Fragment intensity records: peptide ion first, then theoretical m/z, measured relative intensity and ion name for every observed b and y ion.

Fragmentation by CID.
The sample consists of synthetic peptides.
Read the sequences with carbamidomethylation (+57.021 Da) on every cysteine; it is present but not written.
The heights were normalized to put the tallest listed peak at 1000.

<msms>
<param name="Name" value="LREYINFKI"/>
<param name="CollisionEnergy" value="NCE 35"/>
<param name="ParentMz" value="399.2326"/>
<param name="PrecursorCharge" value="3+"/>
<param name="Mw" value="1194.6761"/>
<mz>132.102 260.197 261.158 270.192 281.653 317.700 338.195 407.265 521.308 532.798 541.803 562.298 634.392 675.382</mz>
<height>33 33 165 55 33 55 472 143 1000 77 11 396 11 99</height>
<ion>"y1" "y2" "y4++" "b2" "b4++" "y5++" "b5++" "y3" "y4" "b8++" "y8++" "b4" "y5" "b5"</ion>
</msms>

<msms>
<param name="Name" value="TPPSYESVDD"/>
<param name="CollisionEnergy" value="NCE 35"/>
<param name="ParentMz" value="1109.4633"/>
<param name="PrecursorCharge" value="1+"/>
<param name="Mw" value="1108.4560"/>
<mz>546.256 564.215 675.298 727.278 762.330 814.310 861.399 911.363 976.426 1008.416</mz>
<height>167 33 400 22 133 67 1000 678 833 300</height>
<ion>"b5" "y5" "b6" "y6" "b7" "y7" "b8" "y8" "b9" "y9"</ion>
</msms>

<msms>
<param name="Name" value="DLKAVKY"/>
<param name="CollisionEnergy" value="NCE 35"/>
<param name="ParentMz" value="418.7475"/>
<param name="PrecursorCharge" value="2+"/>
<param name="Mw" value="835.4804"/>
<mz>182.081 229.118 304.692 310.176 328.211 357.213 361.234 409.245 428.250 480.282 527.319 608.377 655.414</mz>
<height>220 60 170 100 30 20 1000 160 80 270 280 250 170</height>
<ion>"y1" "b2" "y5++" "y2" "b6++" "b3" "y6++" "y3" "b4" "y4" "b5" "y5" "b6"</ion>
</msms>

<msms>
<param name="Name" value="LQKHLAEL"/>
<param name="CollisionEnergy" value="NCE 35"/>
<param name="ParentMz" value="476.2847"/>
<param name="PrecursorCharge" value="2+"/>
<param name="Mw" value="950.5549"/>
<mz>242.150 261.145 310.698 332.182 346.216 355.713 370.245 410.737 419.743 445.266 507.304 582.325 620.388 691.425 710.420 820.468 838.478</mz>
<height>180 40 10 60 40 20 30 1000 330 280 10 120 150 180 410 50 40</height>
<ion>"b2" "y2" "b5++" "y3" "b6++" "y6++" "b3" "b7++" "y7++" "y4" "b4" "y5" "b5" "b6" "y6" "b7" "y7"</ion>
</msms>

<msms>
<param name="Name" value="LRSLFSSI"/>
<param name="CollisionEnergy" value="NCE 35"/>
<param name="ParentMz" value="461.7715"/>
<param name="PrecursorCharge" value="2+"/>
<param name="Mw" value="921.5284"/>
<mz>132.102 219.134 270.192 306.166 352.708 357.224 396.224 405.229 453.234 470.309 617.377 653.350 704.409 791.441 809.452</mz>
<height>58 279 198 244 23 35 1000 570 582 151 535 140 488 663 47</height>
<ion>"y1" "y2" "b2" "y3" "b6++" "b3" "b7++" "y7++" "y4" "b4" "b5" "y6" "b6" "b7" "y7"</ion>
</msms>

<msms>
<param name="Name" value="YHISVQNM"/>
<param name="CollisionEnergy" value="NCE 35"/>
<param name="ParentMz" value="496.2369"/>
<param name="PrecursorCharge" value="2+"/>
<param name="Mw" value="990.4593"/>
<mz>150.058 264.101 300.661 301.130 364.690 392.160 414.214 421.711 578.260 600.314 691.344 728.373 842.416</mz>
<height>105 597 53 175 70 246 193 263 70 281 298 1000 474</height>
<ion>"y1" "y2" "b5++" "b2" "b6++" "y3" "b3" "b7++" "y5" "b5" "y6" "b6" "b7"</ion>
</msms>

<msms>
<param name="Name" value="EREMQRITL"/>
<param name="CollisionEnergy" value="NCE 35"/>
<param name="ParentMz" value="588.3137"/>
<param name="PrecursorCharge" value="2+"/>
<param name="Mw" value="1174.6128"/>
<mz>233.150 286.151 415.194 472.243 502.335 522.766 523.792 546.234 630.393 674.293 761.434 890.476</mz>
<height>53 43 160 106 53 319 1000 21 32 21 96 128</height>
<ion>"y2" "b2" "b3" "b7++" "y4" "b8++" "y8++" "b4" "y5" "b5" "y6" "y7"</ion>
</msms>

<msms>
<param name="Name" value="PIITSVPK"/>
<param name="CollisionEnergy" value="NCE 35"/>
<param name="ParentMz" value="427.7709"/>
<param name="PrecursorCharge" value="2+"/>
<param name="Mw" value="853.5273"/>
<mz>211.144 244.166 324.228 343.234 379.245 512.308 531.314 611.376 644.398 757.482</mz>
<height>280 150 70 20 10 20 210 20 1000 100</height>
<ion>"b2" "y2" "b3" "y3" "y7++" "b5" "y5" "b6" "y6" "y7"</ion>
</msms>

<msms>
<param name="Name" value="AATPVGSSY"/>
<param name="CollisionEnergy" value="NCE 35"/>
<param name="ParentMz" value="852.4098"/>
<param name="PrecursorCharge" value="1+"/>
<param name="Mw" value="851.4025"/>
<mz>341.182 440.250 497.272 584.304 609.288 671.336 710.336</mz>
<height>30 70 60 160 1000 220 220</height>
<ion>"b4" "b5" "b6" "b7" "y6" "b8" "y7"</ion>
</msms>

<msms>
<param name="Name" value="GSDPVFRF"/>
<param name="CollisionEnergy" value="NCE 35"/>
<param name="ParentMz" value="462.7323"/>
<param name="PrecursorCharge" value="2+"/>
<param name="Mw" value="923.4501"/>
<mz>145.061 166.086 260.088 322.187 333.192 357.140 380.193 390.706 434.222 456.209 469.256 568.324 603.277 665.377 759.378 780.404</mz>
<height>30 80 200 160 1000 60 120 810 70 110 180 90 120 970 170 170</height>
<ion>"b2" "y1" "b3" "y2" "y5++" "b4" "b7++" "y6++" "y7++" "b5" "y3" "y4" "b6" "y5" "b7" "y6"</ion>
</msms>

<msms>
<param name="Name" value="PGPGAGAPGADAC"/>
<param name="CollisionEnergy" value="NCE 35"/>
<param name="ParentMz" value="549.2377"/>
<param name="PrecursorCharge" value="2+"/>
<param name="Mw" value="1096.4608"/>
<mz>179.048 250.086 309.156 365.113 380.193 437.214 493.171 508.251 590.224 605.304 661.261 662.326 718.282 733.363 789.320 848.390 919.427</mz>
<height>50 20 10 60 40 30 30 1000 920 10 30 20 50 110 20 50 120</height>
<ion>"y1" "y2" "b4" "y3" "b5" "b6" "y5" "b7" "y6" "b8" "y7" "b9" "y8" "b10" "y9" "b11" "b12"</ion>
</msms>

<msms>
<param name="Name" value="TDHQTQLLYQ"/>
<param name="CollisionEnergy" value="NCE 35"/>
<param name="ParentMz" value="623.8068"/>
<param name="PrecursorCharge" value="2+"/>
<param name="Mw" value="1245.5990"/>
<mz>292.127 310.140 354.141 356.156 412.698 423.224 469.241 482.199 536.308 550.772 583.247 664.366 711.306 765.414 824.390 937.474 1100.537</mz>
<height>20 680 10 10 10 170 30 20 190 260 40 30 140 20 290 1000 650</height>
<ion>"b5++" "y2" "b3" "b6++" "b7++" "y3" "b8++" "b4" "y4" "b9++" "b5" "y5" "b6" "y6" "b7" "b8" "b9"</ion>
</msms>